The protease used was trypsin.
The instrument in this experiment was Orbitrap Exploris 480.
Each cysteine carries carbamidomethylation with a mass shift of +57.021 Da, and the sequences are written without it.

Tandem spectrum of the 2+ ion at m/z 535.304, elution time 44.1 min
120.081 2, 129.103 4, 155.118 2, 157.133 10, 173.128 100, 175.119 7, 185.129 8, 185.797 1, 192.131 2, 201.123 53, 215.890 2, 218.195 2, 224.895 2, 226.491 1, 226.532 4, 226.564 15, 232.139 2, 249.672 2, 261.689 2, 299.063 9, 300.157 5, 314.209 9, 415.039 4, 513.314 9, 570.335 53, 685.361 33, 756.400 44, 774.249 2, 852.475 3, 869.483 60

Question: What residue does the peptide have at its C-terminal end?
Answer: Arginine (R).

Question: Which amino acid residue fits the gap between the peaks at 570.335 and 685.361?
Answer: With a residue mass of 115.027, aspartate (D) matches the gap of 115.026.

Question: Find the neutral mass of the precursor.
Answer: 1068.593 Da [(m/z − 1.00728) × 2].

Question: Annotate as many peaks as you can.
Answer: y1 +R = 175.12; y5 = 513.31; y6 +G = 570.34; y7 +D = 685.36; y8 +A = 756.40; y9 +L = 869.48; b2 +TV = 201.12; b3 +L = 314.21; a2 = 173.13; int(LA-28) = 157.13; int(LA) = 185.13; int(LAD) = 300.16

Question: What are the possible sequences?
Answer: TVLADGPAGLR
Confidence: secure, 99%
Also possible: none found

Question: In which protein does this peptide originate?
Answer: Beta-glucosidase (SAMN02745226_00449, A0A1M7S474), residues 53 to 63.